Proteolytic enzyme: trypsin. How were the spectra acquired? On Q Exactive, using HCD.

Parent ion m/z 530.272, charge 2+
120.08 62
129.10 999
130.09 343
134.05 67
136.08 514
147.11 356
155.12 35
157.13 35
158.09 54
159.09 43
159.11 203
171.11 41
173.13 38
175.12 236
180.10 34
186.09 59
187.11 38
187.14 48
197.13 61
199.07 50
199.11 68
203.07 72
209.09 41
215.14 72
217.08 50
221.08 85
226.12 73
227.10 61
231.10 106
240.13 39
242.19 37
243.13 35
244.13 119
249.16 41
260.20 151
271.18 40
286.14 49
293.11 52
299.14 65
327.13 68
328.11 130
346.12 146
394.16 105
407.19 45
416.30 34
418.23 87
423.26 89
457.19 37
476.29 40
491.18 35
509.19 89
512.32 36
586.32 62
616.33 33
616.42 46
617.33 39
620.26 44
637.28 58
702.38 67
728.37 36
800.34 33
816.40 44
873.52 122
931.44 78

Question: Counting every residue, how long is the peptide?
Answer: Its length is 8 residues.

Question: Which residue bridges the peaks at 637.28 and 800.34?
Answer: The step is 163.06; tyrosine (Y) has residue mass 163.06 and matches it.

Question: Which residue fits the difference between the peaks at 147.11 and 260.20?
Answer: Subtraction gives 113.09, which matches the residue mass of leucine or isoleucine (L/I) (113.08).

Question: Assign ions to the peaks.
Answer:
147.11	y1
260.20	y2
423.26	y3
586.32	y4
931.44	y7
244.13	b2
637.28	b5
800.34	b6
129.10	y1-H2O
130.09	y1-NH3
242.19	y2-H2O
226.12	b2-H2O
227.10	b2-NH3
457.19	b4-NH3
620.26	b5-NH3
328.11	internal-DTE-H2O
346.12	internal-DTE
394.16	internal-TEY
509.19	internal-DTEY
136.08	imm. Y

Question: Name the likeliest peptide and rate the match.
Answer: KDTEYYLK
Certainty: near certain

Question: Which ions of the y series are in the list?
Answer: y1, y2, y3, y4 and y7.

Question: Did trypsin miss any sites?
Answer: It contains 1, located after K1.

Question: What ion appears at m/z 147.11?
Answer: The ion y1 accounts for m/z 147.11: the last residue (K), charge 1+.